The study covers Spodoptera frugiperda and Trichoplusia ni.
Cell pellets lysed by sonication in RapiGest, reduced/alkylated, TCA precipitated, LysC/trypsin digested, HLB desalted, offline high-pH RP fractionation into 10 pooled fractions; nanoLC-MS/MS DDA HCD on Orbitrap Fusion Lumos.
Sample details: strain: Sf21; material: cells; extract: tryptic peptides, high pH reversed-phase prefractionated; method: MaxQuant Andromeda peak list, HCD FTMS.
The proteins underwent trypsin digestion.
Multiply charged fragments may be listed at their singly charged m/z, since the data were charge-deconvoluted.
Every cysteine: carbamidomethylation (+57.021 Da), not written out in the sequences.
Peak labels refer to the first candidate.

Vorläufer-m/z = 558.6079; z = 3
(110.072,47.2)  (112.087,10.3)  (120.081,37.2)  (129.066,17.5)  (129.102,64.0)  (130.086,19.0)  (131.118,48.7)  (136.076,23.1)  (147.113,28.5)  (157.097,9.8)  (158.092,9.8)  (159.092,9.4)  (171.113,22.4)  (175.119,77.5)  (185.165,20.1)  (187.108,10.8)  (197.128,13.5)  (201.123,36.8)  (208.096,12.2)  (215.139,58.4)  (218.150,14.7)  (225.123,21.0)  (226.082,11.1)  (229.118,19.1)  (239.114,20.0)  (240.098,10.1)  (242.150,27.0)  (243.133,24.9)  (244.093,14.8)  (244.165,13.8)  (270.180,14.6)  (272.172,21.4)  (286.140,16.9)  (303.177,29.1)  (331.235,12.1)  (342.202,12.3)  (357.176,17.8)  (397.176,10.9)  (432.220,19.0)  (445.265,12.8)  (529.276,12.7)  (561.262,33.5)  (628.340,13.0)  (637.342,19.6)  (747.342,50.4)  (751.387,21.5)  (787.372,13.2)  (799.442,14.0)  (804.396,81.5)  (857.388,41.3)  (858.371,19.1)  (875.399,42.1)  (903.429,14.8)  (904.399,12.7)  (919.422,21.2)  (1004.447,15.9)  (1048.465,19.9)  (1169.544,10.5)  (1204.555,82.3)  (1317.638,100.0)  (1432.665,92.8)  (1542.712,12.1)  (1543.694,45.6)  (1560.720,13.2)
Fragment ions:
ion	m/z
y1 +R	175.119
y3 +NR	445.265
y6 +TEE	804.396
y7 +N[+0.9840]	919.422
y8 +E	1048.465
y10 +GV	1204.555
y11 +I	1317.638
y12 +D	1432.665
y13 +Q	1560.720
b2 +LQ	242.150
b3 +D	357.176
y1-17	158.092
y6-17	787.372
y13-18	1542.712
y13-17	1543.694
b2-17	225.123
internal IGV	270.180
internal DIG	286.140
R-17 immonium	112.087
Possible identities:
- LQDIGVEN[+0.9840]TEENRR (0.99)
Modified residues: deamidation on N8; Formula: C67H112N22O28; Mass error: +0.1 ppm; Share of listed intensity explained: 40%; Backbone bonds with an ion: 9 of 13; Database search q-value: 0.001; Precursor neutral mass: 1672.802 Da